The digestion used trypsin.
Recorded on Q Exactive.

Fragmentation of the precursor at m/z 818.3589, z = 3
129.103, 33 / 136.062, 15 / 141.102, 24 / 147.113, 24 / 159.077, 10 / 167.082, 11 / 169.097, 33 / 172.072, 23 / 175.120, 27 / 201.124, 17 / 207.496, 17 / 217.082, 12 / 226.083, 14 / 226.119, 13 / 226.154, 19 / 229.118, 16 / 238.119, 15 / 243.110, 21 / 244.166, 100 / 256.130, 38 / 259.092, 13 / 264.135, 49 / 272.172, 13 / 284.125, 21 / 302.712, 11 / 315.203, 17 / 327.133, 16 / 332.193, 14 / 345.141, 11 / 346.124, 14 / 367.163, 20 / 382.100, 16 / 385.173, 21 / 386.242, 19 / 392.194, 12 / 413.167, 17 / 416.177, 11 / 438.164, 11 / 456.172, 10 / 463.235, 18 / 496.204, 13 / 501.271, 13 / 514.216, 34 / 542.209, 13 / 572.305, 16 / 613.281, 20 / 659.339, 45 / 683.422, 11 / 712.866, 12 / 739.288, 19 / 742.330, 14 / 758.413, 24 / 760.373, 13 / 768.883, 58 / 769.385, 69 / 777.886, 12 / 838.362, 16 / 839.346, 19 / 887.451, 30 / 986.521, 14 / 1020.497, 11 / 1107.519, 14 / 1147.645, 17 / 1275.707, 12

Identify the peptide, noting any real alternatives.
S(ph)DVEENTVPASEEVEVSADAAPK
Reliability: 0.90
Lower-ranked matches: -

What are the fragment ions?
129.103 y1-H2O; 147.113 y1; 226.154 y2-H2O; 238.119 internal PAS-H2O; 244.166 y2; 256.130 internal PAS; 284.125 b3-H3PO4; 315.203 y3; 327.133 internal ENT-H2O; 345.141 internal ENT; 346.124 internal SEE; 382.100 b3; 385.173 internal PASE; 386.242 y4; 413.167 b4-H3PO4; 501.271 y5; 514.216 internal PASEE; 542.209 b5-H3PO4; 572.305 y6; 613.281 internal PASEEV; 659.339 y7; 758.413 y8; 887.451 y9; 986.521 y10

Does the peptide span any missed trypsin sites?
No, none.

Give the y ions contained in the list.
y1, y2, y3, y4, y5, y6, y7, y8, y9 and y10.